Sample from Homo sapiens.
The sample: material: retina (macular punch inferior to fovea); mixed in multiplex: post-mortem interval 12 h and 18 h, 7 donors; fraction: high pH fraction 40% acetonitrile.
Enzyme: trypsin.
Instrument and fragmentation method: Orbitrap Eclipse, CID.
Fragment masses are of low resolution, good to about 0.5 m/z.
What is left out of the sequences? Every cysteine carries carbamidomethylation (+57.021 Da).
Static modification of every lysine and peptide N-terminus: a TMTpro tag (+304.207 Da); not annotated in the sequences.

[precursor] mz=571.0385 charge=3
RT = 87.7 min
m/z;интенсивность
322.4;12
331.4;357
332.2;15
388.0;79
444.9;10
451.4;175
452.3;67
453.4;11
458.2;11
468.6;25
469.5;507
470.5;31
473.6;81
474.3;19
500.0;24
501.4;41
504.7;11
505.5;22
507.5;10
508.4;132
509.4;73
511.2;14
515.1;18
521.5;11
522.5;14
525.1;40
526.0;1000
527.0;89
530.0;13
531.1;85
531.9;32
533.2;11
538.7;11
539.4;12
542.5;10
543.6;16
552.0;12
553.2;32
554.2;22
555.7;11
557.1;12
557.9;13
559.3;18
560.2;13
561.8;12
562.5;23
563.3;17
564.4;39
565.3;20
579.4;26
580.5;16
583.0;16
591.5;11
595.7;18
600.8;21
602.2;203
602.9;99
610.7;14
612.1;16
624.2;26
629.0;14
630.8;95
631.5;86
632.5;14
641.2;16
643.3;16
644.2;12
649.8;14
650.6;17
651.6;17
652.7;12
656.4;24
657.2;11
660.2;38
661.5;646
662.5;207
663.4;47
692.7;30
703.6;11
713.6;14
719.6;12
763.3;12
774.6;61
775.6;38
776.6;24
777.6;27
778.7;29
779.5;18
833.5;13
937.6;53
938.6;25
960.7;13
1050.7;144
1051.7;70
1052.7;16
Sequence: ITIAAYLPLK (99%)
Mods: only the fixed ones
Formula: C70[13C]14H141N13[15N]4O19
Monoisotopic mass: 1710.0941 Da
Error: -0.2 ppm
Cleavages seen: 3 of 9
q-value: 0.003
Protein: Nuclear pore membrane glycoprotein 210 (NUP210, Q8TEM1)
Residues: 635-644
Protein's organism: Homo sapiens
Order taken from the database: I1-L7
Fragment annotation:
y3^2: 331.4
y1: 451.4
y1 M+1: 452.3
y5^2 or b6^2: 469.5
b2-H2O: 501.4
b7^2: 526.0
y2: 564.4
b9^2: 630.8
y3: 661.5
y3 M+1: 662.5
b7: 1050.7
b7 M+1: 1051.7